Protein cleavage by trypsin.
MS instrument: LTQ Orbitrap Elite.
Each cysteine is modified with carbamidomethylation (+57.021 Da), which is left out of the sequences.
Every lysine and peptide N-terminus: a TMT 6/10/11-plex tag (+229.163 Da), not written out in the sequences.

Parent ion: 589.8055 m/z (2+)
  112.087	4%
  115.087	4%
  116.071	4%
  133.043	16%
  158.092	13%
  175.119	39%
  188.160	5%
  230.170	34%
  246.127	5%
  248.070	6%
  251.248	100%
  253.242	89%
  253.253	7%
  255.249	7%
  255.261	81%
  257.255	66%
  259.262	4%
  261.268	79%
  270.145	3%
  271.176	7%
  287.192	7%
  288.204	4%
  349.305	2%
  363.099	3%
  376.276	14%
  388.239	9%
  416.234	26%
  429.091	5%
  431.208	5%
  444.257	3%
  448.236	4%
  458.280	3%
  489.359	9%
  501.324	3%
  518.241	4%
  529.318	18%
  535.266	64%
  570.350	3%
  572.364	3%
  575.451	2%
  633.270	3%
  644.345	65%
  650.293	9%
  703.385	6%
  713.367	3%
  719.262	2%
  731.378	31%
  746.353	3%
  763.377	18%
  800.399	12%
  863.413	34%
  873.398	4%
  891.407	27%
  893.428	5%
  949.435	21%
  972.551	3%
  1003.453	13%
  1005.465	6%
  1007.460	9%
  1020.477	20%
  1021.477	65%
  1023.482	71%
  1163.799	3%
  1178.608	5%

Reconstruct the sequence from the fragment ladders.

Neutral precursor mass: 1177.596 Da, from m/z 589.8055 at charge 2+.

Series: y; read from: C-terminus; start: water plus a proton (19.018):
y1 175.119: +156.101 = R
y2 288.204: +113.085 = L/I
y3 448.236: +160.032 = C(+57.02)
y4 535.266: +87.030 = S
y5 650.293: +115.027 = D
y6 763.377: +113.084 = L/I
Delta (MH+ - last y): 415.23 = a gap that fits W, or A + D, or E + G, after taking off the terminal +229.16 (order open)

We read the b series from the N-terminus, starting from a proton (1.007):
b1 287.192: +286.185 = G with the terminal +229.16
b2 416.234: +129.042 = E
b3 529.318: +113.084 = L/I
b4 644.345: +115.027 = D
b5 731.378: +87.033 = S
b6 891.407: +160.029 = C(+57.02)
Delta mass, final b ion to full peptide (MH+ minus water): 269.19 = a gap that fits L/I + R (order open)

The peptide matched here is GEIDSCLR; its mass is calculated as 1177.596 Da. The mass differences alone cannot distinguish L from I.

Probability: 0.99
Fragment matches: y1 (175.12), y2 (288.20), y3 (448.24), y4 (535.27), y5 (650.29), y6 (763.38), b1 (287.19), b2 (416.23), b3 (529.32), b4 (644.35), b5 (731.38), b6 (891.41), y1-NH3 (158.09), y2-NH3 (271.18), y3-NH3 (431.21), y4-NH3 (518.24), y5-NH3 (633.27), y6-NH3 (746.35), b5-H2O (713.37), b6-H2O (873.40), a2 (388.24), a3 (501.32), a5 (703.39), a6 (863.41), parent (1178.61), DSC internal (363.10), immonium R-NH3 (112.09), immonium C(cam) (133.04), cleaved tag (230.17)